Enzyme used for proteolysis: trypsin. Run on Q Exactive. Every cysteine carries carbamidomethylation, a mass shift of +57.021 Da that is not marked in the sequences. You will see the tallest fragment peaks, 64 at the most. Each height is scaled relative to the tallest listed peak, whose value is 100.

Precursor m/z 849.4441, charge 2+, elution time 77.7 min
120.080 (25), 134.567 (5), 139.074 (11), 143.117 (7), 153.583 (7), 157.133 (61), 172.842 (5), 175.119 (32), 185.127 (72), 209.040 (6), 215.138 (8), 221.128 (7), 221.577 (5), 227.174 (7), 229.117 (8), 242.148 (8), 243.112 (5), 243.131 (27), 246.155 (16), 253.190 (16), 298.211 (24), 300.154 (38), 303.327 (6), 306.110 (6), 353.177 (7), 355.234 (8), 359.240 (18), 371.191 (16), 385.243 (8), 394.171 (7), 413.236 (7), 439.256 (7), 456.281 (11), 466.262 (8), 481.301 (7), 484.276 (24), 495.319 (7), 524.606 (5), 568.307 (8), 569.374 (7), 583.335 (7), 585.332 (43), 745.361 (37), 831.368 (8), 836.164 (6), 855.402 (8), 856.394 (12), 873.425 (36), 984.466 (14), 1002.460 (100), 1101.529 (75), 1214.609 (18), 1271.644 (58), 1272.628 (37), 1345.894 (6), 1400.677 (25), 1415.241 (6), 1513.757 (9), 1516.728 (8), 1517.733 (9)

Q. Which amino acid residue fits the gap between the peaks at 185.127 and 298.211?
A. Gap: 113.084 | Match: leucine or isoleucine (L/I) | Residue mass: 113.084

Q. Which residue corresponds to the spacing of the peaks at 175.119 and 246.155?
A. A residue mass of 71.037, that of alanine (A), matches the observed gap of 71.036.

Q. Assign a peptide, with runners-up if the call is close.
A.
1) AILEGLVEQCPELAR (very high)

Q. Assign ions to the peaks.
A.
m/z 175.119: y1
m/z 246.155: y2
m/z 359.240: y3
m/z 585.332: y5
m/z 745.361: y6
m/z 873.425: y7
m/z 1002.460: y8
m/z 1101.529: y9
m/z 1214.609: y10
m/z 1271.644: y11
m/z 1400.677: y12
m/z 1513.757: y13
m/z 185.127: b2
m/z 298.211: b3
m/z 484.276: b5
m/z 568.307: y5-NH3
m/z 855.402: y7-H2O
m/z 856.394: y7-NH3
m/z 466.262: b5-H2O
m/z 157.133: a2
m/z 456.281: a5
m/z 215.138: int LE-CO
m/z 227.174: int IL
m/z 229.117: int VE
m/z 243.131: int LE
m/z 300.154: int LEG
m/z 413.236: int ILEG

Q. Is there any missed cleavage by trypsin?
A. Missed sites: 0.